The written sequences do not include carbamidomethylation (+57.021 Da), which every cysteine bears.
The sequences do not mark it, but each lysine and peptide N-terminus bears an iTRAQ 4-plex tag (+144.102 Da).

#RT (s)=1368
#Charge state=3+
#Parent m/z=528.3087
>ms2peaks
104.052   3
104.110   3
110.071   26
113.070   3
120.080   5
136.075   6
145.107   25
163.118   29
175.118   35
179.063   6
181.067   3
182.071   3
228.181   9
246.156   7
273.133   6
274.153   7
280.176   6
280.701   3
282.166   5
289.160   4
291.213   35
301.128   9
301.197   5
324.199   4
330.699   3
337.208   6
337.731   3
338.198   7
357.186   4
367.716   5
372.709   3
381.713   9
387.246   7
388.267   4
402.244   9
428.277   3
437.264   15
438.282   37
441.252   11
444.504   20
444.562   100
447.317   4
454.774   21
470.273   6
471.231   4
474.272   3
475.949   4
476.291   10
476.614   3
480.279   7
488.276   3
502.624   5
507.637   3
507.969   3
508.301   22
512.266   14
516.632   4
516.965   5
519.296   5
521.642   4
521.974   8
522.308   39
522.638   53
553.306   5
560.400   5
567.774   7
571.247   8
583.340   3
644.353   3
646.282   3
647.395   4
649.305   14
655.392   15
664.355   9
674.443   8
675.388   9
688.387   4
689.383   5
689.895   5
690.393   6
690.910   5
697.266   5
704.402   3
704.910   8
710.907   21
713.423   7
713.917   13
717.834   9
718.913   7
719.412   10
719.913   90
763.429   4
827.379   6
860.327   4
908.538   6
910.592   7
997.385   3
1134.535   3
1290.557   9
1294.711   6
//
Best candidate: EKESFNLKR
ID confidence: 90%
Close rivals: none
Formula: C62[13C]9H119N18[15N]3O19
Monoisotopic mass: 1581.9204 Da
Precursor error: -10.2 ppm
Matched intensity: 27%
Backbone bonds with an ion: 8 of 8
Protein match: E3 ubiquitin-protein ligase BRE1B (RNF40, O75150)
Protein's organism: Homo sapiens
Stretches of unproven order: none
Ions assigned:
| m/z | ion |
|---|---|
| 120.080 | immonium F |
| 175.118 | y1+ |
| 246.156 | a1+ |
| 274.153 | b1+ |
| 280.701 | y3++ |
| 337.731 | y4++ |
| 338.198 | b3++ |
| 372.709 | b4-H2O++ |
| 381.713 | b4++ |
| 437.264 | y8+++ |
| 447.317 | y2+ |
| 454.774 | y6++ |
| 512.266 | b6++ |
| 519.296 | y7++ |
| 522.308 | precursor-H2O+++ |
| 522.638 | precursor-NH3+++ |
| 560.400 | y3+ |
| 647.395 | a3+ |
| 655.392 | y8++ |
| 674.443 | y4+ |
| 675.388 | b3+ |
| 704.910 | b8++ |
| 908.538 | y6+ |

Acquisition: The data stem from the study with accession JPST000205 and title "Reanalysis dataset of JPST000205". Sample origin: Homo sapiens. Sample details: strain: HCT116; material: cells; health: colorectal cancer; itraq mix: metastatic clone (116, 117) vs non-metastatic parent clone (114, 115). Digested with trypsin. Instrument for these spectra: LTQ Orbitrap Velos.